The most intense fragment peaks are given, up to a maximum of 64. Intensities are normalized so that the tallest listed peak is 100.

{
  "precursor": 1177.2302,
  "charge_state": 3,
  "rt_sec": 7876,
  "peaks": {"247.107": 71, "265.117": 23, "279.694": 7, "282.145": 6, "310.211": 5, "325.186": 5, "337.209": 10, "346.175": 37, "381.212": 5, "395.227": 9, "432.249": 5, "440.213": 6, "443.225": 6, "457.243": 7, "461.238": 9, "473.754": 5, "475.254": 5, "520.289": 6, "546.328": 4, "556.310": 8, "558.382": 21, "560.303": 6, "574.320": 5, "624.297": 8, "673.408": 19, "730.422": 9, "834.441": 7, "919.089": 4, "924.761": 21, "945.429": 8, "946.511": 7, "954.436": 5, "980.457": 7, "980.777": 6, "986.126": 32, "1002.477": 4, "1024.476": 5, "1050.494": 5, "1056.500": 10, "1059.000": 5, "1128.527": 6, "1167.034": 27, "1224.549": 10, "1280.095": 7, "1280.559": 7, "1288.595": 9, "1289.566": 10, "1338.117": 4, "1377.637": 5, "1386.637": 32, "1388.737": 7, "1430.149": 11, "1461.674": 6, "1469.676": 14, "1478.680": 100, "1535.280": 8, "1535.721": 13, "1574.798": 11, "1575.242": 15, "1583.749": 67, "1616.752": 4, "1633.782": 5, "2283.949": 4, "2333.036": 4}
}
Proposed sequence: YTVPLPSPVQDSENLSGESGSFYEGTDDKVRR
Probability: 99%
Modifications: none
Monoisotopic mass: 3528.6645 Da
Explained intensity: 72%
Residues whose order the peaks leave open: Y1-T2, V9-Q10, S12-E13, N14-L15, S16-E18, S19-E24, G25-D27, K29-R32
Ions assigned: y(4) 558.382; y(4)^2 279.694; y(5) 673.408; y(5)^2 337.209; y(8) 946.511; y(8)^2 473.754; y(14) 1616.752; y(17)^2 945.429; y(19)^2 1059.000; y(21) 2333.036; y(21)^2 1167.034; y(22)^2 1224.549; y(24)^2 1338.117; y(25)^2 1386.637; y(26)^2 1430.149; y(27)^2 1478.680; y(29)^2 1583.749; b(2) 265.117; b(4) 461.238; b(5) 574.320; y(19)-NH3^2 1050.494; y(25)-H2O^2 1377.637; y(27)-H2O^2 1469.676; y(29)-NH3^2 1575.242; b(2)-H2O 247.107; b(3)-H2O 346.175; b(4)-H2O 443.225; b(5)-H2O 556.310; a(5) 546.328; int(PSP) 282.145; int(VPL) 310.211; int(PVQ) 325.186; int(PSPV) 381.212; int(PLPS) 395.227; int(PVQD) 440.213; int(PSPVQD) 624.297

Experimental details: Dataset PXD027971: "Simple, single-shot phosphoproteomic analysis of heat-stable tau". The study's record names Macaca mulatta and Rattus norvegicus. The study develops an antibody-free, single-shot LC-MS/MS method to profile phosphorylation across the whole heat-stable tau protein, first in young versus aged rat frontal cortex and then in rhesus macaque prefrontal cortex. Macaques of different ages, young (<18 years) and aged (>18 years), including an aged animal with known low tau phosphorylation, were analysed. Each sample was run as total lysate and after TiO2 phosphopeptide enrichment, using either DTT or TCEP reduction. Conditions of this sample: material: dorsolateral prefrontal cortex; time: 25.3 years of age; age group: aged; extract: heat-stable fraction, total lysate (unenriched). Digested with trypsin. Run on Q Exactive.